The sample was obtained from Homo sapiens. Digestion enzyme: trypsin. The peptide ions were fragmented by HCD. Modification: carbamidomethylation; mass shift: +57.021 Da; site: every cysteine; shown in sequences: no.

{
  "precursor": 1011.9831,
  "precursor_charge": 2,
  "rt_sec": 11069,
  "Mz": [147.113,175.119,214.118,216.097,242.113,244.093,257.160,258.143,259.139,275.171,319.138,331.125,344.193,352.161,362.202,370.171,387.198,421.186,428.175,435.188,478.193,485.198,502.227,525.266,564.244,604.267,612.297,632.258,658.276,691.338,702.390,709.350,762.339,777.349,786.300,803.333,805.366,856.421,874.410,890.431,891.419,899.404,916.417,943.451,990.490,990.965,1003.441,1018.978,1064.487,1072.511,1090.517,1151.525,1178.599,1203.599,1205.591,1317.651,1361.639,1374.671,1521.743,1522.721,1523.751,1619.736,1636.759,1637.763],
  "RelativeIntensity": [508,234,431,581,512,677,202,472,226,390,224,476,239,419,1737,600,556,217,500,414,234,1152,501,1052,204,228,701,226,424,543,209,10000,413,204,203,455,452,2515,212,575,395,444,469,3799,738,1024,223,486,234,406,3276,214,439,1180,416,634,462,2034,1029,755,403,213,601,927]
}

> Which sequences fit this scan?
(carb)-KSQDFGNLFSFPSYSQK
P(correct): 0.99

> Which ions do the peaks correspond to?
y1 +K 147.113
y2 +Q 275.171
y3 +S 362.202
y4 +Y 525.266
y5 +S 612.297
y6 +P 709.350
y7 +F 856.421
y8 +S 943.451
y9 +F 1090.517
y10 +L 1203.599
y11 +N 1317.651
y12 +G 1374.671
y13 +F 1521.743
y14 +D 1636.759
b2 +(carb)-KS 259.139
b3 +Q 387.198
b4 +D 502.227
y2-H2O 257.160
y2-NH3 258.143
y3-H2O 344.193
y6-H2O 691.338
y9-H2O 1072.511
y14-NH3 1619.736
y15-NH3 2+ 874.410
b2-NH3 242.113
b3-NH3 370.171
b4-NH3 485.198
b5-NH3 632.258
b7-NH3 803.333
b8-NH3 916.417
internal SQ 216.097
internal QD 244.093
internal FGN 319.138
internal SQD 331.125
internal PSYS 435.188
internal SQDF 478.193
y14 isotope 1637.763

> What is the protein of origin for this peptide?
DNA topoisomerase 2-beta (TOP2B, Q02880), residues 1440 to 1456.

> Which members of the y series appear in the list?
y1, y2, y3, y4, y5, y6, y7, y8, y9, y10, y11, y12, y13 and y14.

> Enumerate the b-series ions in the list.
b2, b3 and b4.

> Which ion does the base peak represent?
Identity of m/z 709.350: y6 - the last 6 residues (PSYSQK), charge 1+.